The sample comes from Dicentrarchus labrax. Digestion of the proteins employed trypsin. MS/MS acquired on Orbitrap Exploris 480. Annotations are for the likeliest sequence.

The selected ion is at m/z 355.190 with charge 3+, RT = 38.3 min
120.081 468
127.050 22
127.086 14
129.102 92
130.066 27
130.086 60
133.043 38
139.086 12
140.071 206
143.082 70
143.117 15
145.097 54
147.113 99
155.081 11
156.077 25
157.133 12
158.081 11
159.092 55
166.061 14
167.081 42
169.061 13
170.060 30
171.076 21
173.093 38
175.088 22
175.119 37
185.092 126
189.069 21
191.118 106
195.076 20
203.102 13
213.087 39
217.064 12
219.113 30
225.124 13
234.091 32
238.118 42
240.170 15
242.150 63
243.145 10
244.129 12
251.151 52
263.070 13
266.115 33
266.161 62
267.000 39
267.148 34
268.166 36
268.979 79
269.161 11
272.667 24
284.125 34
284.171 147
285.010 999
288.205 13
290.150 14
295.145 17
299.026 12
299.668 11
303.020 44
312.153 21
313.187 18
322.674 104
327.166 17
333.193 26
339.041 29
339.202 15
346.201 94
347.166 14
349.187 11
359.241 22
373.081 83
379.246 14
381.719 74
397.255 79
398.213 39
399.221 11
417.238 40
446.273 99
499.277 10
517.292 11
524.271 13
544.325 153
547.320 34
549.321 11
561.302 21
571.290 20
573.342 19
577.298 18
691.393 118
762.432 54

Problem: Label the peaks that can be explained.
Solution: 120.081 (imm F) | 129.102 (y1-H2O) | 130.086 (y1-NH3) | 147.113 (y1) | 203.102 (a2) | 213.087 (b2-H2O) | 244.129 (TAA internal) | 266.161 (y2-H2O) | 267.148 (y2-NH3) | 272.667 (y4++) | 284.125 (b3-H2O) | 284.171 (y2) | 290.150 (AAF internal) | 346.201 (y5++) | 349.187 (precursor-H2O+++) | 379.246 (y3-H2O) | 381.719 (y6++) | 397.255 (y3) | 417.238 (y7++) | 544.325 (y4) | 691.393 (y5) | 762.432 (y6)

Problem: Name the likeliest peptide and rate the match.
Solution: ETAAFFIHK (99%)

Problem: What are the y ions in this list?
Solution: y1, y2, y3, y4, y5, y6 and y7.

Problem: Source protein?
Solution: C3/C5 convertase (si:ch1073-280e3.1, A0A8C4IF69), residues 669 to 677.